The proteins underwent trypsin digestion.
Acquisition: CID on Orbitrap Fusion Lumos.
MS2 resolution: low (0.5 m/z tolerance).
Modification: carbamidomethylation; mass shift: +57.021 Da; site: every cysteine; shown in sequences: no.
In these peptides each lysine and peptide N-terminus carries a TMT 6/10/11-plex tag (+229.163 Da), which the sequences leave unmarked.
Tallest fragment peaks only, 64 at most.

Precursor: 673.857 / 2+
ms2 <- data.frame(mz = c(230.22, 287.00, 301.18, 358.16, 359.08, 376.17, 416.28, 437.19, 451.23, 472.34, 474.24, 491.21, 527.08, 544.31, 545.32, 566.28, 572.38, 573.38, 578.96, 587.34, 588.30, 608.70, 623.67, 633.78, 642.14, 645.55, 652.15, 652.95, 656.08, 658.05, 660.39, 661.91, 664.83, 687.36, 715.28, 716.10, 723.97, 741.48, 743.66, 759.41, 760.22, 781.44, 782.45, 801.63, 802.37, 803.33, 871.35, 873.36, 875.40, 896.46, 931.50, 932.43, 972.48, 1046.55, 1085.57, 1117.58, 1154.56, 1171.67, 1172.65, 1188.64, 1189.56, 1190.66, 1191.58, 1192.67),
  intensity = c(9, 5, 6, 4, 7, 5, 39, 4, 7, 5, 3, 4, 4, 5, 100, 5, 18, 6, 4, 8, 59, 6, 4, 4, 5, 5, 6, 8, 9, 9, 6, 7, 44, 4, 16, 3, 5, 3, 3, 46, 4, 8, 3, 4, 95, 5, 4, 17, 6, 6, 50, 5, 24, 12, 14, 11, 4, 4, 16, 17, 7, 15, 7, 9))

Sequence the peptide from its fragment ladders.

The neutral mass is 1345.699 Da for the 2+ precursor at m/z 673.857.

y fragments, read from the C-terminus, starting with one water and one proton (19.018):
y? 474.24: +455.22 = a stretch that the mass alone does not identify
y? 545.32: +71.08 = A
y? 660.39: +115.07 = D
y? 759.41: +99.02 = V
y? 931.50: +172.09 = tentatively A + T, or D + G, order unknown
y? 1046.55: +115.05 = D
The whole peptide (MH+) lies 300.16 above the last y ion, matching A with the terminal +229.16

The b series goes from the N-terminus, and its starting value is a proton (1.007):
b1 301.18: +300.17 = A with the terminal +229.16
b2 416.28: +115.10 = D
b4 588.30: +172.02 = tentatively A + T, or D + G, order unknown
b5 687.36: +99.06 = V
b6 802.37: +115.01 = D
b7 873.36: +70.99 = A
b8 972.48: +99.12 = V
b9 1085.57: +113.09 = L/I
b10 1172.65: +87.08 = S
MH+ - H2O - last b ion: 156.05 = R

These singly charged ions give only part of the sequence: AD<gap 172.02>VDAVLSR. I and L are not distinguished.

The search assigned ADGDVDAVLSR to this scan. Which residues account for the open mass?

The gap of 172.02 is GD, calculated 172.048.
Whole peptide: calculated 1345.704 Da, measured 1345.699.

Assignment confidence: almost certain
Peak identities:
474.24 y4
545.32 y5
660.39 y6
759.41 y7
931.50 y9
1046.55 y10
301.18 b1
416.28 b2
588.30 b4
687.36 b5
802.37 b6
873.36 b7
972.48 b8
1085.57 b9
1172.65 b10
358.16 y3-NH3
741.48 y7-H2O
1154.56 b10-H2O
664.83 prec-H2O++
760.22 y7 M+1
803.33 b6 M+1
932.43 y9 M+1